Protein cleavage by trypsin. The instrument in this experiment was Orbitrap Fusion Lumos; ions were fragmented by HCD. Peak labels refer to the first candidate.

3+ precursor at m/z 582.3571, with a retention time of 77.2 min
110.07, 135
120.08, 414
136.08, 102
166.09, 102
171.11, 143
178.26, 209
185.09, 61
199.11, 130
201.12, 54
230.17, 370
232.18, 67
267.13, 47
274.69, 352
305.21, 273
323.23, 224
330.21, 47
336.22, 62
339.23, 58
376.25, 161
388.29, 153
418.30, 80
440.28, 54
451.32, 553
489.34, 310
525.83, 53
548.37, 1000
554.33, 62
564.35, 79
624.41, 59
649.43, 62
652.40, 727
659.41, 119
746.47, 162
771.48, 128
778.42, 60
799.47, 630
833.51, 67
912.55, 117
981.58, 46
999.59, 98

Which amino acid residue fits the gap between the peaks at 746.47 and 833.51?
They sit 87.04 apart, and that matches serine (S) (residue mass 87.03).

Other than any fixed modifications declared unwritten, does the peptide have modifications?
Yes, modified as follows: a TMTpro tag on the N-terminus and a TMTpro tag on K10.

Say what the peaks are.
451.32,y1 +K(tmtpro)
548.37,y2 +P
274.69,y2^2
649.43,y3 +T
746.47,y4 +P
833.51,y5 +S
376.25,b1 +(tmtpro)-A
489.34,b2 +L
652.40,b3 +Y
799.47,b4 +F
912.55,b5 +I
999.59,b6 +S
981.58,b6-H2O
624.41,a3
771.48,a4
171.11,internal-PT-CO
185.09,internal-SP
199.11,internal-PT
201.12,internal-IS
120.08,imm F
136.08,imm Y
305.21,cleaved tag

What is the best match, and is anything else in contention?
(tmtpro)-ALYFISPTPK(tmtpro) 0.99

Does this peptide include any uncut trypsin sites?
No site was missed.

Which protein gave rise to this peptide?
Syntaxin-binding protein 3 (Stxbp3, Q60770), residues 77 to 86; the same sequence is also encoded elsewhere (other genes: 1).

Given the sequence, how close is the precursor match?
We calculate m/z 582.3546, so the error is +4.3 ppm.